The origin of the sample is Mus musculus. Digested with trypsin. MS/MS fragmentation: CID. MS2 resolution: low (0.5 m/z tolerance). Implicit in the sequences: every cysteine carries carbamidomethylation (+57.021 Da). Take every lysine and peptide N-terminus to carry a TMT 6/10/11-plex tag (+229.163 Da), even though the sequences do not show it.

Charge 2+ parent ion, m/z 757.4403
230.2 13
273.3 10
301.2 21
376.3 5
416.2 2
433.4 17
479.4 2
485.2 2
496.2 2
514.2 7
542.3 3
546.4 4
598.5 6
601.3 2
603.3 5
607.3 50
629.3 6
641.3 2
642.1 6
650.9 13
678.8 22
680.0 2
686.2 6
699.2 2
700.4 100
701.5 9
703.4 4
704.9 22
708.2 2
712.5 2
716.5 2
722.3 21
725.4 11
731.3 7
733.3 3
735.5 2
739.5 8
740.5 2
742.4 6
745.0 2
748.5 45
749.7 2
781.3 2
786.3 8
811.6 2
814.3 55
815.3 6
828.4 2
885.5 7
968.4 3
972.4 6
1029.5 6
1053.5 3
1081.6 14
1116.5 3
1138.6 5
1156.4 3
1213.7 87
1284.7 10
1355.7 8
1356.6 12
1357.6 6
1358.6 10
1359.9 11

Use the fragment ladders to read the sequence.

The precursor ion (m/z 757.4403, charge 2+) has a neutral mass of 1512.866 Da.

The y series goes from the C-terminus, and its starting value is water plus a proton (19.018):
y1 376.3: +357.3 = K(+229.16)
y2 433.4: +57.1 = G
y3 546.4: +113.0 = L/I
y4 603.3: +56.9 = G
y5 700.4: +97.1 = P
y7 885.5: +185.1 = maybe A + N, or G + Q; order not shown
y9 1029.5: +144.0 = maybe G + S; order not shown
y11 1213.7: +184.2 = maybe A + L/I, or P + S; order not shown
Spacing between the final y ion and MH+: 300.2 = A with the terminal +229.16

Beginning at a proton (1.007), read the b ions from the N-terminus:
b1 301.2: +300.2 = A with the terminal +229.16
b3 485.2: +184.0 = maybe A + L/I, or P + S; order not shown
b4 542.3: +57.1 = G
b5 629.3: +87.0 = S
b7 814.3: +185.0 = maybe A + N, or G + Q; order not shown
b9 968.4: +154.1 = maybe G + P; order not shown
b10 1081.6: +113.2 = L/I
b11 1138.6: +57.0 = G
Subtract the last b ion from the whole peptide (MH+, less water): 357.3 = K(+229.16)

From these steps alone: A[184.0]GS[185.0]PGLGK. Leu and Ile weigh the same, so both are written L.

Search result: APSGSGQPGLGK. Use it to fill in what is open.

- PS: calculated 184.085, observed 184.0
- GQ: calculated 185.080, observed 185.0
Its calculated mass is 1512.867 Da, and the precursor gives 1512.866.

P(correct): 0.99
Fragment annotation: [(273.3, "a1"), (301.2, "b1"), (376.3, "y1"), (416.2, "y2-NH3"), (433.4, "y2"), (485.2, "b3"), (542.3, "b4"), (546.4, "y3"), (601.3, "a5"), (603.3, "y4"), (607.3, "y11++"), (629.3, "b5"), (700.4, "y5"), (701.5, "y5 M+1"), (748.5, "precursor-H2O++"), (814.3, "b7"), (815.3, "b7 M+1"), (885.5, "y7"), (968.4, "b9"), (1029.5, "y9"), (1081.6, "b10"), (1138.6, "b11"), (1213.7, "y11")]